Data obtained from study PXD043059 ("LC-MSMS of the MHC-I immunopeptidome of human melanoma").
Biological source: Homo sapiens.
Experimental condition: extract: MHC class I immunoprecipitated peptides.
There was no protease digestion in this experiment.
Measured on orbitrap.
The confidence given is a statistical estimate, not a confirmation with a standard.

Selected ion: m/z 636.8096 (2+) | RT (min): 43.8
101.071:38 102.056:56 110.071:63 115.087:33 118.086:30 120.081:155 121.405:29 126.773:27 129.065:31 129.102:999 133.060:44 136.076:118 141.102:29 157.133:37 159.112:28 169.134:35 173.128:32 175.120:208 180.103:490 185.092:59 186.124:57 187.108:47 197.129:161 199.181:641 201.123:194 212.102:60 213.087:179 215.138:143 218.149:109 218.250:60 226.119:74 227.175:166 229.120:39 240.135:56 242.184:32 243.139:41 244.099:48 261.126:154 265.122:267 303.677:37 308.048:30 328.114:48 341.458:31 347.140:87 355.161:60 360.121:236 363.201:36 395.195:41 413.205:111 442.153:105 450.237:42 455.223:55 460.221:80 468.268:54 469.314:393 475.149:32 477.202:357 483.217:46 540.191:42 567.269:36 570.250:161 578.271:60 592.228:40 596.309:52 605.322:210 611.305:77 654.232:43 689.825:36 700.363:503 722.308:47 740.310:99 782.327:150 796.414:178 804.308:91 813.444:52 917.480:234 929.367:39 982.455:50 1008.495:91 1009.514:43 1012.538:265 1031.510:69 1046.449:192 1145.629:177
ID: ILKNPDDPDM(ox)V (prob. 98%)
Modifications: oxidation on M10
Elemental formula: C54H89N13O20S
Error: -1.7 ppm
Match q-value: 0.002
From protein: Filaggrin (FLG, P20930)
Protein positions: 44-54
Protein's organism: Homo sapiens
Residues the ladder does not order: K3-N4, P5-D6, P8-D9
What each peak is: 118.086 y1, 199.181 a2, 201.123 y2-CH4SO, 227.175 b2, 265.122 y2, 328.114 internal-PDD, 360.121 internal-PDM(ox), 413.205 y4-CH4SO, 442.153 internal-NPDD, 455.223 internal-KNPD, 469.314 b4, 475.149 internal-DPDM(ox), 477.202 y4, 540.191 internal-PDDPD, 578.271 b10^2, 592.228 y5, 740.310 y7-CH4SO, 796.414 b7, 804.308 y7, 1008.495 b9, 1046.449 y9